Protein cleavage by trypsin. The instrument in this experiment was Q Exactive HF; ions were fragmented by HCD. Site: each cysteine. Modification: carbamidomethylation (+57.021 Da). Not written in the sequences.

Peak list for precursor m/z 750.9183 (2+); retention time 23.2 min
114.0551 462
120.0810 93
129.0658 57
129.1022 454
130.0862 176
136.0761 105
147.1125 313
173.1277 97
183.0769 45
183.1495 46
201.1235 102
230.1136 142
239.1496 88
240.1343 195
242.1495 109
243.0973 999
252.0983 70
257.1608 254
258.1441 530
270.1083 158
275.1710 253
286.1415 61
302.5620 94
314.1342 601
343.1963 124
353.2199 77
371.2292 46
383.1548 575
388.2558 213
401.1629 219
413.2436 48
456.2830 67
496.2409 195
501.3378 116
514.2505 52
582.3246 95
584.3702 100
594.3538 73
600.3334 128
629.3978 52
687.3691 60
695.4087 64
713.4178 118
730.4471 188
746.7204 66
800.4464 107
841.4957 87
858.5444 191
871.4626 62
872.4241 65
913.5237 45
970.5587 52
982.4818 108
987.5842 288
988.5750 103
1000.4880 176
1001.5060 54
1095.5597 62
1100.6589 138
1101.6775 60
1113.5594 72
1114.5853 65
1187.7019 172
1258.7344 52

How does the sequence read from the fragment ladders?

The neutral mass of the precursor (m/z 750.9183, 2+) is 1499.822 Da.

The y-ion series, read from the C-terminus, with a start of 19.018 (water plus a proton):
y1 147.1125: +128.0947 = K
y2 275.1710: +128.0585 = Q
y3 388.2558: +113.0848 = L/I
y4 501.3378: +113.0820 = L/I
y5 629.3978: +128.0600 = Q
y6 730.4471: +101.0493 = T
y7 858.5444: +128.0973 = K
y8 987.5842: +129.0398 = E
y9 1100.6589: +113.0747 = L/I
y10 1187.7019: +87.0430 = S
y11 1258.7344: +71.0325 = A
What is left from the last y ion to MH+: 242.09 = a gap that fits N + Q (order open)

b fragments, read from the N-terminus, starting with one proton (1.007):
b1 114.0551: +113.0478 = A with the terminal +42.01
b2 243.0973: +129.0422 = E
b3 314.1342: +71.0369 = A
b4 401.1629: +87.0287 = S
b5 514.2505: +113.0876 = L/I
b? 872.4241: +358.1736 = a stretch that the mass alone does not identify
b? 1000.4880: +128.0639 = Q

Spectrum assigned to [Acetyl]-AEASIEKTQILQK (calc. 1499.820 Da). The masses do not tell L from I, so that choice is not read from the ladders.

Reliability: 0.99
Annotated peaks: 243.0973 b2, 314.1342 b3, 383.1548 b4-H2O, 258.1441 y2-NH3, 114.0551 b1, 129.1022 y1-H2O, 147.1125 y1, 987.5842 y8, 257.1608 y2-H2O, 275.1710 y2, 401.1629 b4, 388.2558 y3, 496.2409 b5-H2O, 858.5444 y7, 730.4471 y6, 130.0862 y1-NH3, 1000.4880 b9, 1187.7019 y10, 230.1136 TQ internal, 1100.6589 y9, 343.1963 TQI internal, 713.4178 y6-NH3, 501.3378 y4, 242.1495 QI internal, 982.4818 b9-H2O, 201.1235 SI internal, 173.1277 SI-CO internal, 594.3538 y10^2, 456.2830 TQIL internal, 872.4241 b8, 1095.5597 b10-H2O, 286.1415 a3, 629.3978 y5, 1258.7344 y11, 514.2505 b5, 970.5587 y8-NH3, 371.2292 y3-NH3